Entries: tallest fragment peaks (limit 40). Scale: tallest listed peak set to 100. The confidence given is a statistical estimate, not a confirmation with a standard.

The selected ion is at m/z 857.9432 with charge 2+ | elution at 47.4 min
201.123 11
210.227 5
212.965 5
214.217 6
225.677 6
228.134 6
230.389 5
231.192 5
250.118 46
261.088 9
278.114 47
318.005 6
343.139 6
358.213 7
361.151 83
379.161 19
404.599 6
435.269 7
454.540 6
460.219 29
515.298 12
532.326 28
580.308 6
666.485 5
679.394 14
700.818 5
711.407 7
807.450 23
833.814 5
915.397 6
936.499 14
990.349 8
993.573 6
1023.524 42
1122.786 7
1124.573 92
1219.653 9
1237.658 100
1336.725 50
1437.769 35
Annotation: y10+ (1237.658), y9+ (1124.573), b3-H2O+ (361.151), y11+ (1336.725), b2+ (278.114), a2+ (250.118), y8+ (1023.524), y12+ (1437.769), b4-H2O+ (460.219), y4+ (532.326), y6+ (807.450), b3+ (379.161), y5+ (679.394), y7+ (936.499), y4-NH3+ (515.298), internal TV (201.123), y10-H2O+ (1219.653), b2-NH3+ (261.088), y3+ (435.269), internal PFI (358.213)
Putative IDs:
#1 NYTVITSEQFPFIR [0.99]
Modifications: none
Elemental formula: C80H119N19O23
Precursor error: -0.5 ppm
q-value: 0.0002
Protein match: Small ribosomal subunit protein uS8 (rpsH, P59031)
Organism: Chlorobaculum tepidum
Order not fixed by the main ion series: N1-Y2, F12-R14

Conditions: The specimen is from Chlorobaculum tepidum TLS. Sample conditions: material: extracellular sulfur globules; time: 20 hours post incubation. Peptides were produced with trypsin as the protease. Fragmentation technique: HCD.